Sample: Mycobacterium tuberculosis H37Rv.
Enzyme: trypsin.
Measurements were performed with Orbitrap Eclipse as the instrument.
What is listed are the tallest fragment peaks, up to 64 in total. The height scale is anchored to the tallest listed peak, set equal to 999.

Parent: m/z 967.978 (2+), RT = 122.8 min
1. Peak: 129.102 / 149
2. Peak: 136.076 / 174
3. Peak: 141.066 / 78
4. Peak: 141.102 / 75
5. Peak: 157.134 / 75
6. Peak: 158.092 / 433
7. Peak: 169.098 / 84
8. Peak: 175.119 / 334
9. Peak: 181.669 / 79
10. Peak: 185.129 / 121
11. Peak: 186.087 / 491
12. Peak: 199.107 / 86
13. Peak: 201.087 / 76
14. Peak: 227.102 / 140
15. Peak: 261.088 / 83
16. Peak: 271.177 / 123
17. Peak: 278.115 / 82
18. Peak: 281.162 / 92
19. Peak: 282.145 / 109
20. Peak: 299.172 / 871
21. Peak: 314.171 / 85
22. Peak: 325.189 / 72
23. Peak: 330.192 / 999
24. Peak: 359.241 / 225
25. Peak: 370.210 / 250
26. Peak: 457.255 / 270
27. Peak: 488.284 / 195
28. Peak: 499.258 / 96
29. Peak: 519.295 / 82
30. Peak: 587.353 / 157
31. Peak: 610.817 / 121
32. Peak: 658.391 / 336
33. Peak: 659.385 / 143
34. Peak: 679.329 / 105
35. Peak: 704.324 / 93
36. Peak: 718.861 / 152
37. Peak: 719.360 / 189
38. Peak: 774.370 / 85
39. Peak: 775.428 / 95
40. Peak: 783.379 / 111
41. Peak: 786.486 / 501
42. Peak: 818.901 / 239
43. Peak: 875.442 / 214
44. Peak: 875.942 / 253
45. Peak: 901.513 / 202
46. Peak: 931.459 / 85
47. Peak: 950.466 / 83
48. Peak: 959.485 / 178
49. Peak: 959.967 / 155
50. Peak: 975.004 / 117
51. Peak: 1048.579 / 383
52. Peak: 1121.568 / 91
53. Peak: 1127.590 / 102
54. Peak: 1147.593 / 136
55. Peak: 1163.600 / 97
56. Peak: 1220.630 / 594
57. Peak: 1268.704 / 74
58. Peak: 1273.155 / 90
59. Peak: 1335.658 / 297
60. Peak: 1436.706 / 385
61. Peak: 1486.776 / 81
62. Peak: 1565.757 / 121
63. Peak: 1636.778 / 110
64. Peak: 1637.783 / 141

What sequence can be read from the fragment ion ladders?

The precursor appears at m/z 967.978 with charge 2+; its neutral mass is 1933.941 Da.

y series, reading in from the C-terminus, initial value water plus a proton (19.018):
y1 175.119: +156.101 = R
y3 359.241: +184.122 = a gap, perhaps A + L/I
y4 488.284: +129.043 = E
y5 587.353: +99.069 = V
y6 658.391: +71.038 = A
y7 786.486: +128.095 = K
y8 901.513: +115.027 = D
y9 1048.579: +147.066 = F
y10 1163.600: +115.021 = D
y11 1220.630: +57.030 = G
y12 1335.658: +115.028 = D
y13 1436.706: +101.048 = T
y14 1565.757: +129.051 = E
y15 1636.778: +71.021 = A
From: last y ion; to: whole peptide (MH+); difference: 298.17 = a gap (residues unknown)

b series (read from the N-terminus; start 1.007, a proton):
b2 186.087: +185.080 = a gap, perhaps A + N, or G + Q
b3 299.172: +113.085 = L/I
b4 370.210: +71.038 = A
b5 499.258: +129.048 = E

Combined: [185.080 Da]LAETDGDFDKAVE[184.122 Da]R. These steps give only the mass of each gap. L stands for leucine or isoleucine, which have the same mass.

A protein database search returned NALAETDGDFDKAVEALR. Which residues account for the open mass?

185.080: NA, 185.080 by calculation
184.122: AL, 184.121 by calculation
The whole peptide comes to 1933.938 Da, against 1933.941 measured.

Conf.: firm, 99%
Assignments:
- int AL-CO, 157.134
- a2, 158.092
- y1, 175.119
- int AL, 185.129
- b2, 186.087
- int AE, 201.087
- a3, 271.177
- b3-H2O, 281.162
- b3-NH3, 282.145
- b3, 299.172
- int LAE, 314.171
- y3, 359.241
- b4, 370.210
- y4, 488.284
- b5, 499.258
- y5, 587.353
- y11^2+, 610.817
- y6, 658.391
- y13^2+, 718.861
- y13^2+ isotope, 719.360
- y14-H2O^2+, 774.370
- y14^2+, 783.379
- y7, 786.486
- y15^2+, 818.901
- y16^2+, 875.442
- y16^2+ isotope, 875.942
- y8, 901.513
- y9, 1048.579
- y10, 1163.600
- y11, 1220.630
- y12, 1335.658
- y13, 1436.706
- y14, 1565.757
- y15, 1636.778
- y15 isotope, 1637.783